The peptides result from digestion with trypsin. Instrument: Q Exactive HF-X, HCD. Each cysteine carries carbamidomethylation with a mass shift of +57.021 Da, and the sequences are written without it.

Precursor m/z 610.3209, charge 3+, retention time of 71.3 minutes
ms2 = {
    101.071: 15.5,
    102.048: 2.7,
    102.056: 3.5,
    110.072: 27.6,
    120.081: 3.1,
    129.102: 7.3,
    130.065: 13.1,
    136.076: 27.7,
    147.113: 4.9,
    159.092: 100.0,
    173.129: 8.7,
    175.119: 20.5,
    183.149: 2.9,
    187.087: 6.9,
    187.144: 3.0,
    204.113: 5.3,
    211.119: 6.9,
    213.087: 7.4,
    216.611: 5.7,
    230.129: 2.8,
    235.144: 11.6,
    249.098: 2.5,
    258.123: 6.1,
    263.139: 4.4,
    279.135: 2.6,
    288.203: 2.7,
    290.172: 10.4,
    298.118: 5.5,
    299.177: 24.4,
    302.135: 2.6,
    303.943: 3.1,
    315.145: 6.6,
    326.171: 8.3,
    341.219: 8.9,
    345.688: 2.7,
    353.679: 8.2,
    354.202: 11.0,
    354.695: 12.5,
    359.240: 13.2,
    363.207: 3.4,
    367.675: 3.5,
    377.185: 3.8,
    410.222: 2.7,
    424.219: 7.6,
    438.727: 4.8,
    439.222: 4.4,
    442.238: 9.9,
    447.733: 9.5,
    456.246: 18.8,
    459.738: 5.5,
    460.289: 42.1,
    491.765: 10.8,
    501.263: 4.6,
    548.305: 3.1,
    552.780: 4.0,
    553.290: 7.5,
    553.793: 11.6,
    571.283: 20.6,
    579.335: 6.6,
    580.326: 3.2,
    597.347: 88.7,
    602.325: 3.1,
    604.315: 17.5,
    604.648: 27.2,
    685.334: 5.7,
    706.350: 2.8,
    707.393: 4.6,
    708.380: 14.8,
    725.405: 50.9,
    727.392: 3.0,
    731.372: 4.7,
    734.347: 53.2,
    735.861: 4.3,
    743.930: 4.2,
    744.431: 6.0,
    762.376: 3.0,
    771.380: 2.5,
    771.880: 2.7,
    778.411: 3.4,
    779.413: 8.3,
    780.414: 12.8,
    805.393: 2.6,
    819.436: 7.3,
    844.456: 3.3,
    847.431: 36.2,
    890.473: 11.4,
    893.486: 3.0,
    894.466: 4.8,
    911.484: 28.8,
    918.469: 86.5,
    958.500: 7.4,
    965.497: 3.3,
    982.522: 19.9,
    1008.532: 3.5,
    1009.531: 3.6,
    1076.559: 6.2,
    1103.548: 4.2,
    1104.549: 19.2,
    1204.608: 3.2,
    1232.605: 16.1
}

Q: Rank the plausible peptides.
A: ARVDEYLAWQHTALR (99%)

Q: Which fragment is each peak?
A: 101.07 is imm Q, 102.06 is imm E, 110.07 is imm H, 136.08 is imm Y, 159.09 is imm W, 175.12 is y1, 211.12 is b2-NH3, 230.13 is int. AW-CO, 258.12 is int. AW, 288.20 is y2, 290.17 is y5-H2O²⁺, 299.18 is y5²⁺, 315.15 is int. WQ, 354.20 is y6-H2O²⁺, 354.70 is y6-NH3²⁺, 359.24 is y3, 363.21 is y6²⁺, 367.68 is b6²⁺, 424.22 is b7²⁺, 442.24 is b4, 447.73 is y7-NH3²⁺, 456.25 is y7²⁺, 459.74 is b8²⁺, 460.29 is y4, 491.77 is y8²⁺, 548.31 is y9²⁺, 552.78 is b9²⁺, 571.28 is b5, 579.34 is y5-H2O, 580.33 is y5-NH3, 597.35 is y5, 604.32 is precursor-H2O³⁺, 604.65 is precursor-NH3³⁺, 685.33 is b11²⁺, 706.35 is a6, 707.39 is y6-H2O, 708.38 is y6-NH3, 725.41 is y6, 734.35 is b6, 735.86 is b12²⁺, 762.38 is b13-H2O²⁺, 771.38 is b13²⁺, 771.88 is b13²⁺ iso1, 819.44 is a7, 847.43 is b7, 890.47 is a8, 894.47 is y7-NH3, 911.48 is y7, 918.47 is b8, 965.50 is y8-NH3, 982.52 is y8, 1076.56 is a9, 1104.55 is b9, 1204.61 is a10, 1232.61 is b10
Further peaks fit a co-eluting peptide: VYNIEFNPPK, 2+, precursor 610.82. Ions: 147.11 is y1, 263.14 is b2, 341.22 is y3, 377.19 is b3, 731.37 is y6, 844.46 is y7, 958.50 is y8